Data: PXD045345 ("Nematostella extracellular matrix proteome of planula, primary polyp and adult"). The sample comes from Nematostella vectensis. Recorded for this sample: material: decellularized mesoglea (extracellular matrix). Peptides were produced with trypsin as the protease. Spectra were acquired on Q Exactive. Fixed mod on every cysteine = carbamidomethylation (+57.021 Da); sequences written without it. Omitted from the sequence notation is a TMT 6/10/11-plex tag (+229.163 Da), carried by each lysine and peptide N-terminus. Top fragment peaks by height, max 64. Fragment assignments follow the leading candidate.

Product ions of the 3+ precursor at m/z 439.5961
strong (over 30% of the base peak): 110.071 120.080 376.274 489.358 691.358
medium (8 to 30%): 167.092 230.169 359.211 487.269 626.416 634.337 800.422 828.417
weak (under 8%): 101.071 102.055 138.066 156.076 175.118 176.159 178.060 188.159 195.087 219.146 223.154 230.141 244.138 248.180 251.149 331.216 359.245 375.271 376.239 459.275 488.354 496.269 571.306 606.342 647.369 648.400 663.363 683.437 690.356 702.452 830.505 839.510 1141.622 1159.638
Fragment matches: [(376.27, "y1"), (489.36, "y2"), (626.42, "y3"), (683.44, "y4"), (830.51, "y5"), (359.21, "b1"), (487.27, "b2"), (634.34, "b3"), (691.36, "b4"), (828.42, "b5"), (359.25, "y1-NH3"), (331.22, "a1"), (459.28, "a2"), (606.34, "a3"), (663.36, "a4"), (800.42, "a5"), (167.09, "internal-GH-CO"), (195.09, "internal-GH"), (223.15, "internal-HL-CO"), (251.15, "internal-HL"), (101.07, "Q immonium"), (102.06, "E immonium"), (110.07, "H immonium"), (120.08, "F immonium"), (230.17, "cleaved tag")]
Assignment: EQFGHLK [very strong, 99%]
Modifications: only the fixed ones
Explained intensity: 91%
Protein match: Uncharacterized protein (NEMVEDRAFT_v1g238978, A7RKR8)